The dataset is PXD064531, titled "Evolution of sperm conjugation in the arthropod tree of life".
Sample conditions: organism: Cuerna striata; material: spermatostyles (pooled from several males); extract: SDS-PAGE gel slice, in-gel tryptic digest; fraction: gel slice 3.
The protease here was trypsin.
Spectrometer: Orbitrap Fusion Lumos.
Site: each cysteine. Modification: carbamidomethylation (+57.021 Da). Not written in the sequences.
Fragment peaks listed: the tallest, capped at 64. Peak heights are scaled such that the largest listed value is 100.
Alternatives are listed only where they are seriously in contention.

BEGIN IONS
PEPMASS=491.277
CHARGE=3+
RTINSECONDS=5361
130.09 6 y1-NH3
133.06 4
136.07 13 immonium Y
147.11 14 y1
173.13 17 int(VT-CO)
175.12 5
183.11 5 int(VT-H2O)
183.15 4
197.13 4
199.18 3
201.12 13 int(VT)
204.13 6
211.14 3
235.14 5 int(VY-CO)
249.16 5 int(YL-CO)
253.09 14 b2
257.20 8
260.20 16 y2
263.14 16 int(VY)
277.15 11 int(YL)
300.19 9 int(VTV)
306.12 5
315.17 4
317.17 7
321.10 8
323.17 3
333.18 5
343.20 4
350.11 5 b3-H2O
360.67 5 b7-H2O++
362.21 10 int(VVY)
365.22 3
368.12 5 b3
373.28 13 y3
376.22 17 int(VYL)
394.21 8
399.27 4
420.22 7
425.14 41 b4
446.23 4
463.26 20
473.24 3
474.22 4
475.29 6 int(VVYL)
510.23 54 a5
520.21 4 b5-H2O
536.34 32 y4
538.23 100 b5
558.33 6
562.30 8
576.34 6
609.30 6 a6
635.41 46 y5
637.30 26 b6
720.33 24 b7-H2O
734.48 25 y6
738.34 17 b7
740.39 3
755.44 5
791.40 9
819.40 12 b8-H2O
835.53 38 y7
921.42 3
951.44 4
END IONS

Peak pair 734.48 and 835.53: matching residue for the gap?
The peaks are 101.05 apart, matching threonine (T) with residue mass 101.05.

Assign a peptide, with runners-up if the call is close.
* HDDGIVTVVYLIK - 99%

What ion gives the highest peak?
The peak at m/z 538.23 belongs to b5, i.e. the first 5 residues (HDDGI), charge 1+.

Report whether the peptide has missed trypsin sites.
Count: 0.

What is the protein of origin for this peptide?
Alpha-carbonic anhydrase domain-containing protein (g.35650, A0A1B6EKI2, Cuerna arida), residues 143 to 155; the same sequence is also encoded elsewhere (other genes: 1).